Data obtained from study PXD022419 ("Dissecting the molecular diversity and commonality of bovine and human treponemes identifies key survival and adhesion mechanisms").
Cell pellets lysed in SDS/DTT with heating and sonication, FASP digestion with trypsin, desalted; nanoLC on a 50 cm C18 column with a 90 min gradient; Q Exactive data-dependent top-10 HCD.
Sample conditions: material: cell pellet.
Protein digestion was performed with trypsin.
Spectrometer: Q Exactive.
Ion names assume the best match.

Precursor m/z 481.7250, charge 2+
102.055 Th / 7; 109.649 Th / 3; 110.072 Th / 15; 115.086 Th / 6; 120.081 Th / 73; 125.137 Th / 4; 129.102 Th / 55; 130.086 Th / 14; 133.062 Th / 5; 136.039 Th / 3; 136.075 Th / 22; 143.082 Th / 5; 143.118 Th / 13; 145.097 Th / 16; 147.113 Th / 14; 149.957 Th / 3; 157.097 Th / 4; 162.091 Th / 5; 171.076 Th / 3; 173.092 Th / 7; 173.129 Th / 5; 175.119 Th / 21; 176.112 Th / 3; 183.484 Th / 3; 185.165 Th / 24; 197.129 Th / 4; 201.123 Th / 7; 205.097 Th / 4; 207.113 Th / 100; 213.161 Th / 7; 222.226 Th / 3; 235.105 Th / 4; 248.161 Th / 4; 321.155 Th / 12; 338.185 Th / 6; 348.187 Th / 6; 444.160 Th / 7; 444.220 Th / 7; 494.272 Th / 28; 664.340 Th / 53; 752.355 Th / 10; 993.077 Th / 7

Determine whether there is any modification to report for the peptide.
Yes, namely oxidation on M4.

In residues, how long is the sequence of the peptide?
It has 8 residues.

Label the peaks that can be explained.
120.081 Imm-F, 129.102 internal-GV-28, 136.075 Imm-Y, 157.097 internal-GV, 175.119 y1, 207.113 a2, 235.105 b2, 321.155 y5^2+, 338.185 y2, 494.272 y4, 664.340 y6-64

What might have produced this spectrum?
SFSM(+15.99)GVYR (98%)

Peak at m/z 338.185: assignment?
The ion at m/z 338.185 is y2, corresponding to the last 2 residues (YR), charge 1+.

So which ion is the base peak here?
m/z 207.113 represents a2, namely the first 2 residues (SF), charge 1+, minus CO.

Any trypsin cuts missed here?
No missed sites.

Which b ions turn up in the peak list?
b2.